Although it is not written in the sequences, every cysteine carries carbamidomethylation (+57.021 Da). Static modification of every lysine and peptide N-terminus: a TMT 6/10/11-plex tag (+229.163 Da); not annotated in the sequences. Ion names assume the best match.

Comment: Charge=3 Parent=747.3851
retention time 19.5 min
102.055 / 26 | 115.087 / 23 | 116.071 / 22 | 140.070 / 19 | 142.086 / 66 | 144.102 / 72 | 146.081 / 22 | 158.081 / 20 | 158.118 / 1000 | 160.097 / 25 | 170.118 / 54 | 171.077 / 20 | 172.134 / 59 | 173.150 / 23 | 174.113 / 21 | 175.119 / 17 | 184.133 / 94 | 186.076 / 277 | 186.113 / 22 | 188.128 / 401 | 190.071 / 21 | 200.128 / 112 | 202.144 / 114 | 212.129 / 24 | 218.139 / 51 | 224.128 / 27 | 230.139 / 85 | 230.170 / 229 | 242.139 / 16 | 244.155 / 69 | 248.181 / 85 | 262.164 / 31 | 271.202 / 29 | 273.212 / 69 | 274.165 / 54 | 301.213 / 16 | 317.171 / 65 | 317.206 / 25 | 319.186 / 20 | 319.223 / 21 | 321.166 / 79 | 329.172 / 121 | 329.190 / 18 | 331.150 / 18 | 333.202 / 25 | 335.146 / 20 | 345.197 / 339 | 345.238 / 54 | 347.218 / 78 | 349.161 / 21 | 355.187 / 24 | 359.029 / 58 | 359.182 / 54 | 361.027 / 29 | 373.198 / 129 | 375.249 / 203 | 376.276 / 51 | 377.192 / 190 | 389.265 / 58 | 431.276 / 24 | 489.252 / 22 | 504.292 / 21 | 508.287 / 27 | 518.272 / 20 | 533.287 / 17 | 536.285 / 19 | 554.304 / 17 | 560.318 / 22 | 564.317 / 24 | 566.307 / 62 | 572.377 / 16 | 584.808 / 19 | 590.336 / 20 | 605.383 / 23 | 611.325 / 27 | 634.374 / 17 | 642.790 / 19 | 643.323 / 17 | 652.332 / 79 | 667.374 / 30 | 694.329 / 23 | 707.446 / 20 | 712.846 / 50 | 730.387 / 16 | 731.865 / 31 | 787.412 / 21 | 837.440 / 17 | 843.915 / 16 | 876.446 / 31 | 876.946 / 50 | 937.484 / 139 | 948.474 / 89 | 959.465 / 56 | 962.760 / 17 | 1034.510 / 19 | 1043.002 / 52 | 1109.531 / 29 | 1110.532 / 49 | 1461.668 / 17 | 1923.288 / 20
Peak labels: b1 345.197 | whole tag 230.170 | y10 937.484 | y18++ 948.474 | b9++ 652.332 | b7++ 566.307 | y16++ isotope 876.946 | y16++ 876.446 | y12 1109.531 | y6 611.325 | b3 489.252 | y11-H2O 1034.510 | y3 329.190 | y1 175.119 | y5 554.304 | b9-H2O++ 643.323 | b14++ 843.915
Sequences that fit:
1) DGSP(ox)GKDGDTGPAGPQGPR (unlikely, 30%)
2) something unlisted (likely, 70%)

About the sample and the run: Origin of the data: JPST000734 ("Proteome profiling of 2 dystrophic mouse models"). Source organism: Mus musculus. Conditions of this sample: strain: C57BL/6 background; material: tibialis anterior muscle; health: mixed: healthy and Duchenne muscular dystrophy models; multiplexed genotypes: wild type, mdx, mdx52 (3 mice each); fraction: IEF fraction 26. Digested with trypsin. Acquired on Q Exactive with HCD.